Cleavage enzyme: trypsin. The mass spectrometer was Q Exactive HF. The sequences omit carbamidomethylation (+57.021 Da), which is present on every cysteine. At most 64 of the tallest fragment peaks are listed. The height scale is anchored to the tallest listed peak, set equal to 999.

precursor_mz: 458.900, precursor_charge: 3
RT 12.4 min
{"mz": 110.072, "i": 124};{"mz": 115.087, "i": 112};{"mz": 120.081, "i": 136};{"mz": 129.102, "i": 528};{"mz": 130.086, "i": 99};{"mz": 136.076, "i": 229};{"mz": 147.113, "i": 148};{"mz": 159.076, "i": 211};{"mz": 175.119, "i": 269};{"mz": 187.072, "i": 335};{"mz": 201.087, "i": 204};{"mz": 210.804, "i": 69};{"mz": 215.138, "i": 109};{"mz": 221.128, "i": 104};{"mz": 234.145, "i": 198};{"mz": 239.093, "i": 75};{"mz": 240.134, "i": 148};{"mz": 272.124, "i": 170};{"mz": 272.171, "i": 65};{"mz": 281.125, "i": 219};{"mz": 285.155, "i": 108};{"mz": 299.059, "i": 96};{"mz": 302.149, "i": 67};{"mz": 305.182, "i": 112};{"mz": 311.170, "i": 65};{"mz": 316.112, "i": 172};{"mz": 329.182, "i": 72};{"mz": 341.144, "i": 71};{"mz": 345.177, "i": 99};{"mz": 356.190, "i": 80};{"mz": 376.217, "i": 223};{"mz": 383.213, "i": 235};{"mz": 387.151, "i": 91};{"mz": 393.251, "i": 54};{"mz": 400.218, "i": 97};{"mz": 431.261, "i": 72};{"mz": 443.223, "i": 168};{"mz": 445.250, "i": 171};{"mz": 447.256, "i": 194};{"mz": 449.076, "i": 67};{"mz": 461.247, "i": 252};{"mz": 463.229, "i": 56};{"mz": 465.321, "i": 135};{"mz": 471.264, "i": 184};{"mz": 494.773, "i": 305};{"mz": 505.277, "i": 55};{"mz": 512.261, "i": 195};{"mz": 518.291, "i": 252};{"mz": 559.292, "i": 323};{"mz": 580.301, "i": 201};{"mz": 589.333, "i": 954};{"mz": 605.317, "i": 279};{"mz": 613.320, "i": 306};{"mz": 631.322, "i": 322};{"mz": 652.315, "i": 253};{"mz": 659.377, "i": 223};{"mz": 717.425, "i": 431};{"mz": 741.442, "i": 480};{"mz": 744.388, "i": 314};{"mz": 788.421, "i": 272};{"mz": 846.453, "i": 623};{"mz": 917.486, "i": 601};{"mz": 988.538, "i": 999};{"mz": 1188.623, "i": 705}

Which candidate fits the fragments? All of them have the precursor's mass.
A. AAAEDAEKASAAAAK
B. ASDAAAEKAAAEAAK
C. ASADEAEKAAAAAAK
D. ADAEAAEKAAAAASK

Option: D; peptide: ADAEAAEKAAAAASK. The b and y ion matches total 7 for A, 3 for B, 4 for C and 14 for D.

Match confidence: 99%
Ions assigned:
129.10: y1-18
130.09: y1-17
147.11: y1
159.08: a2
187.07: b2
201.09: internal AE
234.15: y2
272.12: internal AEA
285.16: internal AAAA
305.18: y3
311.17: internal AEK-18
316.11: internal DAE
329.18: internal AEK
376.22: y4
387.15: b4
400.22: internal AAEK
447.26: y5
494.77: y11^2
518.29: y6
559.29: y12^2
589.33: y7
717.43: y8
988.54: y11
1188.62: y13